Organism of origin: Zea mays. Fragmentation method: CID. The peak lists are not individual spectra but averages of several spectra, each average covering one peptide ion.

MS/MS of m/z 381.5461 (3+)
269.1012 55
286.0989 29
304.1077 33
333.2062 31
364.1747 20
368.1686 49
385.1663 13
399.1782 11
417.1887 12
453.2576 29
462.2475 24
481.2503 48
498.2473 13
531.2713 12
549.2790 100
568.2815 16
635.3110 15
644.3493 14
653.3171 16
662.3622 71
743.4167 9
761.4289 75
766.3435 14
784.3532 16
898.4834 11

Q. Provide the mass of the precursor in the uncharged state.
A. A neutral mass of 1141.616 Da follows from (m/z − 1.00728) × 3.

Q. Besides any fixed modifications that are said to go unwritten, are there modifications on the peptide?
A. No, none to report.

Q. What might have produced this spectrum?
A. {"LMHVISESVK": "99%"}

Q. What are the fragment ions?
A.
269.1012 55 MH internal
286.0989 29 SES-H2O internal
304.1077 33 SES internal
333.2062 31 y(3)+
364.1747 20 b(3)-H2O+
368.1686 49 MHV internal
385.1663 13 none
399.1782 11 none
417.1887 12 ISES internal
453.2576 29 a(4)+
462.2475 24 y(4)+
481.2503 48 b(4)+
498.2473 13 none
531.2713 12 y(5)-H2O+
549.2790 100 y(5)+
568.2815 16 none
635.3110 15 none
644.3493 14 y(6)-H2O+
653.3171 16 none
662.3622 71 y(6)+
743.4167 9 y(7)-H2O+
761.4289 75 y(7)+
766.3435 14 none
784.3532 16 none
898.4834 11 y(8)+

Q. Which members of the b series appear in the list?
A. b4.

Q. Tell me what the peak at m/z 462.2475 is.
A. m/z 462.2475 is identified as y(4)+, representing the last 4 residues (ESVK), charge 1+.

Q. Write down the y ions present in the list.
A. y3, y4, y5, y6, y7 and y8.